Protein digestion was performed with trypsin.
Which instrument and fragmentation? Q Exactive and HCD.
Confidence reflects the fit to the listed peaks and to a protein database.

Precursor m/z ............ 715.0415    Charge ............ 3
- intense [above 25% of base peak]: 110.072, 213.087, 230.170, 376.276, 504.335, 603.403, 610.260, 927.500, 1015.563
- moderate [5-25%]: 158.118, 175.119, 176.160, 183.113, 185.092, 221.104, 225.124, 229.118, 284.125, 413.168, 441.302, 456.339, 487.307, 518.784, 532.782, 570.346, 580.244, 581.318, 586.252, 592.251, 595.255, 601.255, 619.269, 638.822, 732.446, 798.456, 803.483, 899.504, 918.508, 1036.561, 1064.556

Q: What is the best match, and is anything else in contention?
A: (ac)-SLDM(ox)K(tmt)EHPDAEVQK(tmt) (99%)

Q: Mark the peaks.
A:
imm H	110.072
internal-PD-CO	185.092
internal-PD	213.087
b2-H2O	225.124
internal-LD	229.118
intact tag	230.170
internal-PDA	284.125
y1	376.276
internal-PDAE	413.168
y2-NH3	487.307
y2	504.335
y3	603.403
y4	732.446
b5-CH4SO	798.456
y5	803.483
y6	918.508
b6-CH4SO	927.500
y7	1015.563
b7-CH4SO	1064.556

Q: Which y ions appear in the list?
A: y1, y2, y3, y4, y5, y6 and y7.

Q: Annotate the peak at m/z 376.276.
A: What appears at m/z 376.276 is y1, namely the last residue (K), charge 1+.

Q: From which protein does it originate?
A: Thiopurine S-methyltransferase (Tpmt, O55060), residues 2 to 15.